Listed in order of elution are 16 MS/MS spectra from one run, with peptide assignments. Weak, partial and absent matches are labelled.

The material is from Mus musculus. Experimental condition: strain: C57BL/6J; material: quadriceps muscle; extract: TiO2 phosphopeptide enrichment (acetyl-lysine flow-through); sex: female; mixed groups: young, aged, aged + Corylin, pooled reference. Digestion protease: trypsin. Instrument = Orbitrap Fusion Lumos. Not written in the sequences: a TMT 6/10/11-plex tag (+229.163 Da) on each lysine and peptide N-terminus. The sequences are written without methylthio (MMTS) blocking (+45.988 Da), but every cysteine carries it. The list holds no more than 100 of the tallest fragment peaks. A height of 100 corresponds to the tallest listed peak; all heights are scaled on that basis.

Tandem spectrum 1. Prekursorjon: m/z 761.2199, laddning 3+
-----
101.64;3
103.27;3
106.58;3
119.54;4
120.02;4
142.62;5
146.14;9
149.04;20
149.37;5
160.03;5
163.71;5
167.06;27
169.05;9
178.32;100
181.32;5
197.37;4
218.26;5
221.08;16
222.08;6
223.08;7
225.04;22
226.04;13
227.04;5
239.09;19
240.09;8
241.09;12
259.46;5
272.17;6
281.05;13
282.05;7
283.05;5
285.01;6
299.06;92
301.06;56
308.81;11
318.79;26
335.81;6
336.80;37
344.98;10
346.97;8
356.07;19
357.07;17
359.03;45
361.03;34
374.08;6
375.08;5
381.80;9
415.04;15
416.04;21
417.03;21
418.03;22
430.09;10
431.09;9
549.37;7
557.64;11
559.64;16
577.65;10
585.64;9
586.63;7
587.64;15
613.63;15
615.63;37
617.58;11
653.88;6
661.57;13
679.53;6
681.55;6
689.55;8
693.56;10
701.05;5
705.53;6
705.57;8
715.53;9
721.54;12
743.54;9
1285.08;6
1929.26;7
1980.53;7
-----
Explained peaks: no ion series assigned
ID: unassigned

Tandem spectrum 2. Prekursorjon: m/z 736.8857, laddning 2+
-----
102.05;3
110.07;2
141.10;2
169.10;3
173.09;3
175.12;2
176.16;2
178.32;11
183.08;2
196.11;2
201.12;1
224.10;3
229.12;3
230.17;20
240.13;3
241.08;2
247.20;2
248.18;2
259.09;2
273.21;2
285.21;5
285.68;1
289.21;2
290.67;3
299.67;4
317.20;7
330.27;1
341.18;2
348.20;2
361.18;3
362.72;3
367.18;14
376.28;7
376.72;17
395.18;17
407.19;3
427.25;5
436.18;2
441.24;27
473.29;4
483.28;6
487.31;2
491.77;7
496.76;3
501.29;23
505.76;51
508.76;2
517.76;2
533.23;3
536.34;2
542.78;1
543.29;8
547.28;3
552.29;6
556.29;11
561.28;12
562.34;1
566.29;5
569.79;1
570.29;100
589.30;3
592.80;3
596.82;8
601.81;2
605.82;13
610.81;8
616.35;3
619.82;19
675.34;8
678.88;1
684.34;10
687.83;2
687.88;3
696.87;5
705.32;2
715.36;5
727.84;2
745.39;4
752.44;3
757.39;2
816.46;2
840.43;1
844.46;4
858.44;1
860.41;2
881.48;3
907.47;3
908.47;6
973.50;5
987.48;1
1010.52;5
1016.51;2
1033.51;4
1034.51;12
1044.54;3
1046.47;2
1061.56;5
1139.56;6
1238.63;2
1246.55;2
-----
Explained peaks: no ion series assigned
ID: unidentified

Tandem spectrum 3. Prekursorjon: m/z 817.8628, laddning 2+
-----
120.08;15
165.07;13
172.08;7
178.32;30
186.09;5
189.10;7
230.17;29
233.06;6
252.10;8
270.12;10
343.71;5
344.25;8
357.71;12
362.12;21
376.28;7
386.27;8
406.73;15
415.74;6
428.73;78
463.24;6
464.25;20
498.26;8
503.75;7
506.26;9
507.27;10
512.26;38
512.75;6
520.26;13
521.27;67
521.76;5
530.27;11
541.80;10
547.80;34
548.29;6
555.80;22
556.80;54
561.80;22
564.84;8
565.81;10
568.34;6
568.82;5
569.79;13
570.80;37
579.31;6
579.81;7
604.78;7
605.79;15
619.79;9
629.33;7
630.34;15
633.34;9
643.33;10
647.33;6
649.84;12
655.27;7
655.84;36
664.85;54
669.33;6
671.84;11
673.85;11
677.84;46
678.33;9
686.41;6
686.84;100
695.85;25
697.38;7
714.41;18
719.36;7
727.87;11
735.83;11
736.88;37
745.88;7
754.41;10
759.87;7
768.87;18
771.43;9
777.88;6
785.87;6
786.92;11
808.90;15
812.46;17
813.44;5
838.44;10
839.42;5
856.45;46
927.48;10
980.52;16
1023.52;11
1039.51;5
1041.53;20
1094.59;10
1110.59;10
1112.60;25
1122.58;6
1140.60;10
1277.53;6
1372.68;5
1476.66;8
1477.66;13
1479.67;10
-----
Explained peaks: no ion series assigned
ID: not identified

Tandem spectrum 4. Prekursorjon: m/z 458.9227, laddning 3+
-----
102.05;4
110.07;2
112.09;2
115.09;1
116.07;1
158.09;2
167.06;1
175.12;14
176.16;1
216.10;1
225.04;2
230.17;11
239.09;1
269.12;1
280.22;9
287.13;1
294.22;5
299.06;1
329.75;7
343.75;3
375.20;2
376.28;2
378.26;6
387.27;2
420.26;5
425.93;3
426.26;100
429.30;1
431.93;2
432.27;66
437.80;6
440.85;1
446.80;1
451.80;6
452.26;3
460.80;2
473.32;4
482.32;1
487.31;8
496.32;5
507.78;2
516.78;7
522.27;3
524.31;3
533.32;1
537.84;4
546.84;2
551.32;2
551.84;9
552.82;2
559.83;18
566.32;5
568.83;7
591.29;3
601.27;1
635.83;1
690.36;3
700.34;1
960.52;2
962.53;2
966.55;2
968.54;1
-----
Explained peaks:
175.12 y1
375.20 y3
522.27 y4
294.22 b1^2
343.75 b2^2
158.09 y1-NH3
287.13 y2-NH3
591.29 y5-H3PO4
690.36 y6-H3PO4
378.26 b3-H3PO4^2
451.80 b4-H3PO4^2
487.31 b5-H3PO4^2
551.84 b6-H3PO4^2
426.26 prec-H3PO4^3
102.05 immonium E
112.09 immonium R-NH3
230.17 intact tag
ID: KVS[Phospho]FAER
How sure: 98%
Alternatives: none

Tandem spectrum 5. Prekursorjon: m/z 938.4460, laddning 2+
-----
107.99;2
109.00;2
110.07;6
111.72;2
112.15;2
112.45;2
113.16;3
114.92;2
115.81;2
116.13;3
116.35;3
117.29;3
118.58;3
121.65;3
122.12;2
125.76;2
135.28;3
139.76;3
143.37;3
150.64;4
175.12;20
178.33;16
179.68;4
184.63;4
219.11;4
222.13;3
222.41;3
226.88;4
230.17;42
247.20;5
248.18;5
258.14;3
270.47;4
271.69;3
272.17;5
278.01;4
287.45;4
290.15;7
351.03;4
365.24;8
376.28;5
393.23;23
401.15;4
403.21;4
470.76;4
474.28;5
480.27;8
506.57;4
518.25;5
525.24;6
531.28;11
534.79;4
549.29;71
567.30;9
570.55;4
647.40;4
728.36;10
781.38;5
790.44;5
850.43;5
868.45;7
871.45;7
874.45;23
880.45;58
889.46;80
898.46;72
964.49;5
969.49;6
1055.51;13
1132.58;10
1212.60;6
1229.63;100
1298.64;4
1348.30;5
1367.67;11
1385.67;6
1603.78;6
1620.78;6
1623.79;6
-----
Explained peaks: no ion series assigned
ID: no confident match

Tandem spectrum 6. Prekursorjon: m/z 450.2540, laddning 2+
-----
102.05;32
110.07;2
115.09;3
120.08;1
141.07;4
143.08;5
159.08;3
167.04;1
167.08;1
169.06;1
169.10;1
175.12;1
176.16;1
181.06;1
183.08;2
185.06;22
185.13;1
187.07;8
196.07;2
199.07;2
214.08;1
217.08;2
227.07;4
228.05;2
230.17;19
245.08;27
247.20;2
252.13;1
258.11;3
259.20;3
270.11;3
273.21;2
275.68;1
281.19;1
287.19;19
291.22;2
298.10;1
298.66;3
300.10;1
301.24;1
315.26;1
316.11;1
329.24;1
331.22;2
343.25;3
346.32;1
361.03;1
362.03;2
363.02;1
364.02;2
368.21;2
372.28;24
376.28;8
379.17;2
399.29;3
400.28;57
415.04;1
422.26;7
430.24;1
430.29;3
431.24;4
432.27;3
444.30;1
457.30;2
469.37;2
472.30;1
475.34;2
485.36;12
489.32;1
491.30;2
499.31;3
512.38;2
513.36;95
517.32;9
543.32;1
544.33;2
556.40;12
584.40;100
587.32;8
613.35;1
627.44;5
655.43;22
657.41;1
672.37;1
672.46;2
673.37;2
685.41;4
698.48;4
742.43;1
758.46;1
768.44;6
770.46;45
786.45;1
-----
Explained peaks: no ion series assigned
ID: not identified

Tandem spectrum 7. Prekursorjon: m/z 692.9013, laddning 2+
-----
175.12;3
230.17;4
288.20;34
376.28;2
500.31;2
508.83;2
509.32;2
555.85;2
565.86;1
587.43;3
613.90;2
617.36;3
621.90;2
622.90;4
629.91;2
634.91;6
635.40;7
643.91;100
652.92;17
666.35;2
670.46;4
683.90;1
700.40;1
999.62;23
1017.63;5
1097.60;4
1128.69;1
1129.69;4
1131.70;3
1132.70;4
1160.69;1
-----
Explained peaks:
175.12 y1
288.20 y2
617.36 y5
587.43 b1
1097.60 b5
700.40 y6-H3PO4
670.46 b2-H3PO4
999.62 b5-H3PO4
500.31 b5-H3PO4^2
643.91 prec-H3PO4^2
683.90 prec-H2O^2
230.17 intact tag
ID: KT[Phospho]LTDLR
How sure: 70%
Alternatives: other - 30%

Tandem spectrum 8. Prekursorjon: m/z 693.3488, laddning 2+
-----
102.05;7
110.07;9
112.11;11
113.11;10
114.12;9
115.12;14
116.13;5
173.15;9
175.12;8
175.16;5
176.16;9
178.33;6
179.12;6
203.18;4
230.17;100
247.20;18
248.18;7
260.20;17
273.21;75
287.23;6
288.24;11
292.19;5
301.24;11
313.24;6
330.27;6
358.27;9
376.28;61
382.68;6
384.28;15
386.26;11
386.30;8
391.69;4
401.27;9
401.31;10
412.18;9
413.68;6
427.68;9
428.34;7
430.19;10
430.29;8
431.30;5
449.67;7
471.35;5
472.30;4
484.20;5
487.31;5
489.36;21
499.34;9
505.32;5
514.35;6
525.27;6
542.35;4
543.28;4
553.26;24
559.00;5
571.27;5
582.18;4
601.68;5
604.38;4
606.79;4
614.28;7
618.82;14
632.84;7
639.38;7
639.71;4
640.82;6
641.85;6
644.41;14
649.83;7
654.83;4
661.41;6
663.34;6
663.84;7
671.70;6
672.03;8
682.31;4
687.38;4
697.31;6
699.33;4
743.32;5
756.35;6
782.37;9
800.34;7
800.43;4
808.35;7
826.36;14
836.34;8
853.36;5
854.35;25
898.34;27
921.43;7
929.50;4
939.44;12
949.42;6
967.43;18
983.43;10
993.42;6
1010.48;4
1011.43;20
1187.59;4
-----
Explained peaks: no ion series assigned
ID: no confident match

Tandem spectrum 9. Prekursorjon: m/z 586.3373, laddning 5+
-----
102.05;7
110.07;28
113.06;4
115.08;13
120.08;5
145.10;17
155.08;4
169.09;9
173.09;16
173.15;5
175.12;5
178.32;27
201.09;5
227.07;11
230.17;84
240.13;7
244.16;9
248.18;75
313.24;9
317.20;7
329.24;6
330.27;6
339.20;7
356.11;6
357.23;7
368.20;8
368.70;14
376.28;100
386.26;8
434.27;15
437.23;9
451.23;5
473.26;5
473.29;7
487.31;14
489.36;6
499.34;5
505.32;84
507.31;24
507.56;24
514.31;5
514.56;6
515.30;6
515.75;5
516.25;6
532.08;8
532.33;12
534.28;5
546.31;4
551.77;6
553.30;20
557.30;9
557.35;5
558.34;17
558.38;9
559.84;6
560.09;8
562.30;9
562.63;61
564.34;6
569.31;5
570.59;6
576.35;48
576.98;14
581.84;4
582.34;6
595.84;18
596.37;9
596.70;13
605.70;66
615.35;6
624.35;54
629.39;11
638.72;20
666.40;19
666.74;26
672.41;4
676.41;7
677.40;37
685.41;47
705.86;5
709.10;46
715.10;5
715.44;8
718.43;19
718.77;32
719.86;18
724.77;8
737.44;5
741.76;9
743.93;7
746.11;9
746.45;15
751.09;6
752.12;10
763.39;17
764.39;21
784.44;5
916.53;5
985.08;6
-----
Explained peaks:
376.28 y1
505.32 y2
576.35 y3
677.40 y4
339.20 y4^2
329.24 b1
557.35 b3
357.23 b4^2
434.27 b6^2
595.84 b9^2
624.35 b10^2
605.70 b13^3
638.72 b14^3
751.09 b17^3
487.31 y2-H2O
244.16 y2-H2O^2
558.34 y3-H2O
916.53 y7-H3PO4
615.35 b10-H2O^2
102.05 immonium E
230.17 intact tag
ID: VLDRPGPPEGPLKVT[Phospho]GVTAEK
How sure: 98%
Alternatives: none

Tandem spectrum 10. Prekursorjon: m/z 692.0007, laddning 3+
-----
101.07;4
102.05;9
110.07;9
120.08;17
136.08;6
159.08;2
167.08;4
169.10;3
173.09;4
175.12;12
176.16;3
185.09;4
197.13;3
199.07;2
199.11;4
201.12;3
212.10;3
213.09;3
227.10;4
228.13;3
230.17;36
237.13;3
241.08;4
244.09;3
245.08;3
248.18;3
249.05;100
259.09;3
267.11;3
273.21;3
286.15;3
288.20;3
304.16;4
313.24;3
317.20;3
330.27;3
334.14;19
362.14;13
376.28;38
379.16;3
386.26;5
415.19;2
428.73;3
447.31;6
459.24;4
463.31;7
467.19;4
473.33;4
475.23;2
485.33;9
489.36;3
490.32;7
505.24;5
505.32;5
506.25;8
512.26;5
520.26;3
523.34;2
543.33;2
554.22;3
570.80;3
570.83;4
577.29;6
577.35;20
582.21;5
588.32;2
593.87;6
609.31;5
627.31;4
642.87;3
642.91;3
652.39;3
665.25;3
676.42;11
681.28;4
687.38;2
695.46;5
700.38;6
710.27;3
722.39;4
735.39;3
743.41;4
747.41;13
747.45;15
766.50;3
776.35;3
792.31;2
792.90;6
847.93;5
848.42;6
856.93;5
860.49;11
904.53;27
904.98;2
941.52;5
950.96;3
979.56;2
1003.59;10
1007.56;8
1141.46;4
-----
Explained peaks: no ion series assigned
ID: unidentified

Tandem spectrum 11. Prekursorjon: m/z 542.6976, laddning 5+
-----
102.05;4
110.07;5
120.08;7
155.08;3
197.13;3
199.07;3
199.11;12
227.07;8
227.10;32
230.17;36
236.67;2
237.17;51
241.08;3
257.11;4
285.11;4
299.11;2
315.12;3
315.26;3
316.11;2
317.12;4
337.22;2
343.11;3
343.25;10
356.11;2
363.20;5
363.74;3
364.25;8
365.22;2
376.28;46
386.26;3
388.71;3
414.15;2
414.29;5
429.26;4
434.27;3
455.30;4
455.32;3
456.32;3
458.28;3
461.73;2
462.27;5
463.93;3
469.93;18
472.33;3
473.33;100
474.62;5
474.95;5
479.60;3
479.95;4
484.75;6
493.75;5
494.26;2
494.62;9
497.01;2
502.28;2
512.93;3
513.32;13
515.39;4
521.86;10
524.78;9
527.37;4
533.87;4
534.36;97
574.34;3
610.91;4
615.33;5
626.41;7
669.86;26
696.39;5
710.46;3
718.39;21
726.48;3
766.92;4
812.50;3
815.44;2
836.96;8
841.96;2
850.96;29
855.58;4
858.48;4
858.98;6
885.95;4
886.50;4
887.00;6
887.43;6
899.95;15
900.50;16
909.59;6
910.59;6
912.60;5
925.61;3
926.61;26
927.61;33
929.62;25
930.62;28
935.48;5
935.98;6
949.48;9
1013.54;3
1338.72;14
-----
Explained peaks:
376.28 y1
473.33 y2
237.17 y2^2
726.48 y4
363.74 y4^2
836.96 y12^2
343.25 b1
414.29 b2
527.37 b3
1338.72 b10
455.32 y2-H2O
315.26 a1
230.17 intact tag
ID: LAIPVY[Phospho]ASLTPQS[Phospho]RPRPPK
How sure: 30%
Alternatives: other - 70%

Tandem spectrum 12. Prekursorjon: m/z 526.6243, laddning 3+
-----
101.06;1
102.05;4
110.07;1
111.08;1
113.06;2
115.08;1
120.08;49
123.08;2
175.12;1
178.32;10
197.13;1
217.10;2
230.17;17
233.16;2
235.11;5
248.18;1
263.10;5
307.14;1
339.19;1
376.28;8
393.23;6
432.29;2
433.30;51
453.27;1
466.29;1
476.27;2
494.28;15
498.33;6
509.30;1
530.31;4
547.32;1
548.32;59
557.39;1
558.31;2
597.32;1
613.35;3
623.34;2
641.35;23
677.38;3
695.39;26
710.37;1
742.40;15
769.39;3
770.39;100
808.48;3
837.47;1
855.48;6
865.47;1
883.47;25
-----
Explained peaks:
376.28 y1
433.30 y2
548.32 y3
695.39 y4
808.48 y5
393.23 b1
494.28 b2
641.35 b3
770.39 b4
883.47 b5
530.31 y3-H2O
677.38 y4-H2O
339.19 y4-H2O^2
476.27 b2-H2O
623.34 b3-H2O
865.47 b5-H2O
466.29 a2
613.35 a3
742.40 a4
855.48 a5
235.11 internal-FD-CO
263.10 internal-FD
102.05 immonium E
120.08 immonium F
230.17 intact tag
ID: YTFEIFDGK
How sure: 99%
Alternatives: none

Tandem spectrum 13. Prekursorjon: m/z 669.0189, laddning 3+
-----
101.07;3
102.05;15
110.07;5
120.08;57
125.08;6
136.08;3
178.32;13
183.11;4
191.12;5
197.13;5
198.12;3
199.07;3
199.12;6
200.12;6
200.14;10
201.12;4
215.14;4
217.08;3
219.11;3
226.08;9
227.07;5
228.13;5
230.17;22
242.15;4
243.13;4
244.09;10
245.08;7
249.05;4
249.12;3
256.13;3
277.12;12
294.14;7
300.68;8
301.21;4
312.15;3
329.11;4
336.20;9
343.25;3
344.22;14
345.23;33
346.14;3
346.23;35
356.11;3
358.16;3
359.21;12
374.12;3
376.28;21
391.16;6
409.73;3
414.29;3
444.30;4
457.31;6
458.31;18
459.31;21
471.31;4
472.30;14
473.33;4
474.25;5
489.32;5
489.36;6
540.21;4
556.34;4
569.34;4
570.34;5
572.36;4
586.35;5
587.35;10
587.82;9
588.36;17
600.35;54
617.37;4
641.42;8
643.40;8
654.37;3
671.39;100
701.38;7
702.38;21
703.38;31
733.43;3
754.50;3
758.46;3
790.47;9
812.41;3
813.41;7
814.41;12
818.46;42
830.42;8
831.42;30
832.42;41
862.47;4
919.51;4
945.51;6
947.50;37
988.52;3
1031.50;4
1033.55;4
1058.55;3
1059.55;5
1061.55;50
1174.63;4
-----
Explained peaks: no ion series assigned
ID: no peptide assigned

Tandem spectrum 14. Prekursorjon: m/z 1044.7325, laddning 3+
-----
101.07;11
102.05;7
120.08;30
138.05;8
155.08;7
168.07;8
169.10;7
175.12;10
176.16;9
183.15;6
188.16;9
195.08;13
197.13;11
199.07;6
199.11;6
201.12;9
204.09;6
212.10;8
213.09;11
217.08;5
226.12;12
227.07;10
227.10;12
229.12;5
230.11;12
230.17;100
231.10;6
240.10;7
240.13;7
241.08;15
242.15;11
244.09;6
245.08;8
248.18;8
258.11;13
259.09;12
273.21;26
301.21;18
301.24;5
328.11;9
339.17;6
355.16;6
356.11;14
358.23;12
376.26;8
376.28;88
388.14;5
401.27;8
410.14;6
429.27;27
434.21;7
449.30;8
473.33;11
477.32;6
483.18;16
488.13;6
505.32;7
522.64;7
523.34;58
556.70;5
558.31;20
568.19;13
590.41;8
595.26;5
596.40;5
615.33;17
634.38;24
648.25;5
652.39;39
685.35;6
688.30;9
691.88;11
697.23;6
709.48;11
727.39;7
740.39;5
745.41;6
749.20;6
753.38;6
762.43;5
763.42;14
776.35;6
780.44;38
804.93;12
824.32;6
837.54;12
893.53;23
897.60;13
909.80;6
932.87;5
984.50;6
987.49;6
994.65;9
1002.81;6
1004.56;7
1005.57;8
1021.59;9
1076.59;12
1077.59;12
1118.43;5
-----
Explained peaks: no ion series assigned
ID: unknown

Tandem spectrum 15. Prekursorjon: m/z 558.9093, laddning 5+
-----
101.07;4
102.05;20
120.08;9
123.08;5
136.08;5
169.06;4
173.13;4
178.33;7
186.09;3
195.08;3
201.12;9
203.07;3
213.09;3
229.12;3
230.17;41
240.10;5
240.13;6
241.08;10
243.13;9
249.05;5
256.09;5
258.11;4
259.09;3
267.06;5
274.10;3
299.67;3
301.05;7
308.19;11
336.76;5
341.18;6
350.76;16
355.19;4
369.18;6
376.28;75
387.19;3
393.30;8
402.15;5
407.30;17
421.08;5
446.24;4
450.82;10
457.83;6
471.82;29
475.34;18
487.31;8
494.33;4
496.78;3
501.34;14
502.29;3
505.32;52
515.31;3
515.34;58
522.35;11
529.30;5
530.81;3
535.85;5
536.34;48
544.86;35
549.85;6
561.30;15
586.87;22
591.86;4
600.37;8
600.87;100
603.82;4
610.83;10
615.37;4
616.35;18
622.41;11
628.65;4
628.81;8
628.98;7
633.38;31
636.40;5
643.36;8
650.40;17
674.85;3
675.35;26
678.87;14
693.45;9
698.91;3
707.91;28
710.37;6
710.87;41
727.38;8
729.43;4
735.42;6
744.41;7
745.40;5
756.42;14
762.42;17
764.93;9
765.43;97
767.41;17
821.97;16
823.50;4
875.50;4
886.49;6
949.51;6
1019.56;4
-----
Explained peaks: no ion series assigned
ID: unknown

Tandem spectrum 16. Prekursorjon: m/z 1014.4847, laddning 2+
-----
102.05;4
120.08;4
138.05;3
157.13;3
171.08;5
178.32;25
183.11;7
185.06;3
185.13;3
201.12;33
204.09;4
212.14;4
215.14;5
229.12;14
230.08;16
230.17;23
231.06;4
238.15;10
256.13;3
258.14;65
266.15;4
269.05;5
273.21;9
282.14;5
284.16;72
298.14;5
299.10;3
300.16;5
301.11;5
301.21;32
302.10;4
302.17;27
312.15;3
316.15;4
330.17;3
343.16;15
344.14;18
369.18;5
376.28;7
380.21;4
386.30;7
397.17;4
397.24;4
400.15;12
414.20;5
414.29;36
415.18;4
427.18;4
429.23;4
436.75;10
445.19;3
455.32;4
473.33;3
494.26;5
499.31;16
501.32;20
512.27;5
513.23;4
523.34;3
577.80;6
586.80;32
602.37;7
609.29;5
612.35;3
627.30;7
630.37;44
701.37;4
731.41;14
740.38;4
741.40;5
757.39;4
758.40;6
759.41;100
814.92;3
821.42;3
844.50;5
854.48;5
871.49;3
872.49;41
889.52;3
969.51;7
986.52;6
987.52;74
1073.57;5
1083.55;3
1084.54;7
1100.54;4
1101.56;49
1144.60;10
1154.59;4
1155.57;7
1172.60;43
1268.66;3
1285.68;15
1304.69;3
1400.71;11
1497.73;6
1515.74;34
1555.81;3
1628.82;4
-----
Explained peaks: no ion series assigned
ID: not identified